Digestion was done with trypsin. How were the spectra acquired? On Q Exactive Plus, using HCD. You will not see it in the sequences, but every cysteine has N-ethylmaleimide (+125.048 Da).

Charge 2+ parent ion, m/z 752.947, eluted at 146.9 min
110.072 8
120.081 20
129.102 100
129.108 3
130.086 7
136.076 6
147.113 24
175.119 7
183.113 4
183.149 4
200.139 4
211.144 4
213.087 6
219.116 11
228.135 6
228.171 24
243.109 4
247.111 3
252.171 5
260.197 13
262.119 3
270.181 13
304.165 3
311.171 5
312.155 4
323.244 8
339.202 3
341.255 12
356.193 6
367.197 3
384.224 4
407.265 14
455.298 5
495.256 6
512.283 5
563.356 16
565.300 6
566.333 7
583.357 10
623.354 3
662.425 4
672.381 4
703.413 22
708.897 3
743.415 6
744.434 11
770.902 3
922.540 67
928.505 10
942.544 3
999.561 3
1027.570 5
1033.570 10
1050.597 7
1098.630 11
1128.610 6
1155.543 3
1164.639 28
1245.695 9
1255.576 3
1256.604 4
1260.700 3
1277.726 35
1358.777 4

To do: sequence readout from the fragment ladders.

Precursor m/z 752.947, charge 2+, neutral mass 1503.879 Da.

We read the y series from the C-terminus, starting from water plus a proton (19.018):
y1 147.113: +128.095 = K
y2 260.197: +113.084 = L/I
y3 407.265: +147.068 = F
y(n) 563.356: +156.091 = a gap, perhaps R, or G + V
y(n) 662.425: +99.069 = V
y(n) 922.540: +260.115 = a gap, perhaps L/I + M(+15.99), or P + Y
y(n) 1050.597: +128.057 = Q
y(n) 1164.639: +114.042 = N
y(n) 1277.726: +113.087 = L/I
Mass difference, last y ion to MH+: 227.16 = a gap, perhaps K + V

b ions, from the N-terminus, starting at a proton (1.007):
b2 228.171: +227.164 = a gap, perhaps K + V
b3 341.255: +113.084 = L/I
b4 455.298: +114.043 = N
b5 583.357: +128.059 = Q
b(n) 942.544: +359.187 = residues not identified by this step
b(n) 999.561: +57.017 = G
b(n) 1098.630: +99.069 = V
b(n) 1245.695: +147.065 = F
b(n) 1358.777: +113.082 = L/I
Subtract the last b ion from the whole peptide (MH+, less water): 128.10 = K

Combined: [227.164]LNQ[260.115]VGVFLK. These steps give only the mass of each gap. I and L are not distinguished.

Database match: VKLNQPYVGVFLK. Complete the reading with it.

- VK: calculated 227.163, observed 227.164
- PY: calculated 260.116, observed 260.115
Total: 1503.881 Da calculated, 1503.879 Da from the precursor.

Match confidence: 99%
Interpreted peaks: immonium F (120.081), y1-H2O (129.102), y1-NH3 (130.086), immonium Y (136.076), y1 (147.113), LN-CO internal (200.139), b2-NH3 (211.144), LN internal (228.135), b2 (228.171), NQ internal (243.109), y2 (260.197), GVF internal (304.165), b3-H2O (323.244), b3 (341.255), LNQ internal (356.193), y3 (407.265), b4 (455.298), y5 (563.356), b5-NH3 (566.333), b5 (583.357), b11(2+) (623.354), y6 (662.425), y12(2+) (703.413), prec-NH3(2+) (744.434), y8 (922.540), b8 (942.544), b9 (999.561), y9-NH3 (1033.570), y9 (1050.597), b10 (1098.630), y10 (1164.639), b11 (1245.695), y11-NH3 (1260.700), y11 (1277.726), b12 (1358.777)